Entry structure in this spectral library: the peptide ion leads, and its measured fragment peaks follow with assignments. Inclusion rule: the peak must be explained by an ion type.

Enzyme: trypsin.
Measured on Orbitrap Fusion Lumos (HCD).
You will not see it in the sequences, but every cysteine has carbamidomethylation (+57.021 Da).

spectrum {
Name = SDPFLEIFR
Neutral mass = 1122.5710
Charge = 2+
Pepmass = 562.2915
Peak m/z;intensity;label
120.080;14;F immonium
175.070;12;a2
175.118;11;y1
203.065;10;b2
217.133;45;int. PF-CO
245.127;33;int. PF
300.118;4;b3
322.187;7;y2
358.210;7;int. PFL
390.203;3;int. FLE
435.270;13;y3
447.188;4;b4
461.262;100;y7(2+)
487.253;4;int. PFLE
564.313;46;y4
677.396;99;y5
824.464;66;y6
921.516;55;y7
}
P(correct): 0.99

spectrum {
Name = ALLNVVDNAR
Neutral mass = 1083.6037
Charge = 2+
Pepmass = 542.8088
Peak m/z;intensity;label
157.133;56;a2
185.128;41;b2
298.212;9;b3
327.202;9;int. LNV
360.198;19;y3
412.255;10;b4
475.225;40;y4
574.293;98;y5
673.361;58;y6
770.377;10;y7-NH3
787.404;100;y7
883.461;12;y8-NH3
900.487;58;y8
}
P(correct): 0.99